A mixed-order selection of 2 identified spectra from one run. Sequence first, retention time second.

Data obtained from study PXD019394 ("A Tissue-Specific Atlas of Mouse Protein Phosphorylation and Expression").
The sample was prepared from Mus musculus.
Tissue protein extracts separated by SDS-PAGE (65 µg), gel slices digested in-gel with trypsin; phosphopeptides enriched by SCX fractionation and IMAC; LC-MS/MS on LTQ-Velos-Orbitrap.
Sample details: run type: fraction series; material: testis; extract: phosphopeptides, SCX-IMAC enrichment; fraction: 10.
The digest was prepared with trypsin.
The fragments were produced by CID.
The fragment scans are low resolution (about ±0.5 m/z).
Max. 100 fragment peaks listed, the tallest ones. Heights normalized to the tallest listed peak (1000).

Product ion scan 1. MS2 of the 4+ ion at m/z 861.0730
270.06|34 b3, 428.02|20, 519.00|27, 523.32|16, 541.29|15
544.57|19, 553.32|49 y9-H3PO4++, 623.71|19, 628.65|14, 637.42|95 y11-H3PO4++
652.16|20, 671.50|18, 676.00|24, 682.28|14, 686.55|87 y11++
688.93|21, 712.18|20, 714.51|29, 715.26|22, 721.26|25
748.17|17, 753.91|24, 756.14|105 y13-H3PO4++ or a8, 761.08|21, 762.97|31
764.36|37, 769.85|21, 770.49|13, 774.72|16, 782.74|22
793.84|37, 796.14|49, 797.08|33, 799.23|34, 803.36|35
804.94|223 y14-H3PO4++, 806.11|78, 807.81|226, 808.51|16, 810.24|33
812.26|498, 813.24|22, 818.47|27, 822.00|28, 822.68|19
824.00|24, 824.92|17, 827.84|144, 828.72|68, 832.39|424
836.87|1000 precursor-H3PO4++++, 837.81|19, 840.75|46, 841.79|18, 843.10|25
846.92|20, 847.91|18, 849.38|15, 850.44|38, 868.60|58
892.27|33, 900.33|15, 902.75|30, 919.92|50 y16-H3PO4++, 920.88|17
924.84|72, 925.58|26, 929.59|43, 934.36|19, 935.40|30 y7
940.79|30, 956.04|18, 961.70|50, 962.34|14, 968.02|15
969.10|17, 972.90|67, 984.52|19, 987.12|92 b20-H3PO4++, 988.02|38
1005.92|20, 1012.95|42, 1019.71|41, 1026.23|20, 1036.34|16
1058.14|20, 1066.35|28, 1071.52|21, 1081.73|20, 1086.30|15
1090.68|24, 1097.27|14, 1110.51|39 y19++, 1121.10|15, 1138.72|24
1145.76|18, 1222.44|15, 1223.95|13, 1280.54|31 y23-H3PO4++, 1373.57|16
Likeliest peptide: GPDGTLENGEDHGPEDDPAS(ph)PAS(ph)TEDEHYSR [very likely, 85%] / GPDGTLENGEDHGPEDDPAS(ph)PAST(ph)EDEHYSR [long shot, 10%]
These differ only in where the modification sits.
RT: 34.4 min

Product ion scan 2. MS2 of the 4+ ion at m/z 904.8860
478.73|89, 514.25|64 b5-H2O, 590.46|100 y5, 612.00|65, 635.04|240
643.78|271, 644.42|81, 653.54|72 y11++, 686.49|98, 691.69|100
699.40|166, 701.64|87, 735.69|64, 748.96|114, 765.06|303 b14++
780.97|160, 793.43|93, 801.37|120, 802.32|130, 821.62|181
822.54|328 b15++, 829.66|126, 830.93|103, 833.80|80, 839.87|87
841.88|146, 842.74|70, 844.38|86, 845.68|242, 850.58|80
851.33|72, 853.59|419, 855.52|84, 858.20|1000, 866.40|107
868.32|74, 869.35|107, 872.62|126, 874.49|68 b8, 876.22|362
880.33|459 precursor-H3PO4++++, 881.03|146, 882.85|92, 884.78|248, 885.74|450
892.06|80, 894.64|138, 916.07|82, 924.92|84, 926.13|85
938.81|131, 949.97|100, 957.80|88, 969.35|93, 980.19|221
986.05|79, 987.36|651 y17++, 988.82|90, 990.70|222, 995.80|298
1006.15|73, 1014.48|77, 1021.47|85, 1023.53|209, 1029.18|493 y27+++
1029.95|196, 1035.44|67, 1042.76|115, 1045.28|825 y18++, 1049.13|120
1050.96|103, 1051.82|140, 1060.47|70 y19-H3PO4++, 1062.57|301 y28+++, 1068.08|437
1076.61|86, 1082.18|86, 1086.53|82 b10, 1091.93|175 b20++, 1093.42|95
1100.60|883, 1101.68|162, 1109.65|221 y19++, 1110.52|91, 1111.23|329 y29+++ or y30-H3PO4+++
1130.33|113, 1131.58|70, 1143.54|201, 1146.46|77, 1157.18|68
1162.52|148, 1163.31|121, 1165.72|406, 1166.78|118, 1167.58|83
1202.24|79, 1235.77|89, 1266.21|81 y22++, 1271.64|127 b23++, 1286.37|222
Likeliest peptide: MGPFVERGPDEAIEDGEEGS(ph)EDDAEWVVTKDK [very likely, 95%]
RT: 47.9 min